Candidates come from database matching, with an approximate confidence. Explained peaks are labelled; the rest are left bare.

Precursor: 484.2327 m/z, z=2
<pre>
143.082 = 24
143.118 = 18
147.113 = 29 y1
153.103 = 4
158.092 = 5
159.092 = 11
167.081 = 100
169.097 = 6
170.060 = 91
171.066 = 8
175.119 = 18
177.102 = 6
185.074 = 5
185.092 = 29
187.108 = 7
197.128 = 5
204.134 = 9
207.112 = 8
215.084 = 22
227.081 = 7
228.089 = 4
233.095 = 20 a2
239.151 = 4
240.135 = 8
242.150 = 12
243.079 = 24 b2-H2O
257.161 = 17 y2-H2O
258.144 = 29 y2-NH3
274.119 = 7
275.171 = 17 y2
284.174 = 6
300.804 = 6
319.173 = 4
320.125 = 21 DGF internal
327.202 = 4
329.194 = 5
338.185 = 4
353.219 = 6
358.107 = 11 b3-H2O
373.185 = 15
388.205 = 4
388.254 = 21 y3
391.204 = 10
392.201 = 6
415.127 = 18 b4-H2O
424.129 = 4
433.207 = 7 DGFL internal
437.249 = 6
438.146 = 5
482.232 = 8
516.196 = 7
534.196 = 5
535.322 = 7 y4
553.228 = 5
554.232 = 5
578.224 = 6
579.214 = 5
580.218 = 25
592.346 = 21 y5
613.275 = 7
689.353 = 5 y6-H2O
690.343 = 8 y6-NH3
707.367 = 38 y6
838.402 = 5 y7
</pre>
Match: EMDGFLQK
Match probability: 99%
Theoretical neutral mass: 966.4481 Da
Explained intensity: 34%
Bond coverage: 7 of 7
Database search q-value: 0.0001
Source protein: Phosphomannomutase (Pmm2, B5DF46)
Position in protein: 23-30
Species: Rattus norvegicus
Residues whose order the peaks leave open: none

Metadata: This sample is of Rattus norvegicus origin. Sample conditions: strain: Sprague-Dawley; material: liver; treatment: disulfiram; dose: 100 mg/kg body weight; medium: standard diet; time: 12 weeks. Protein cleavage by trypsin. Which instrument and fragmentation? Q Exactive and HCD.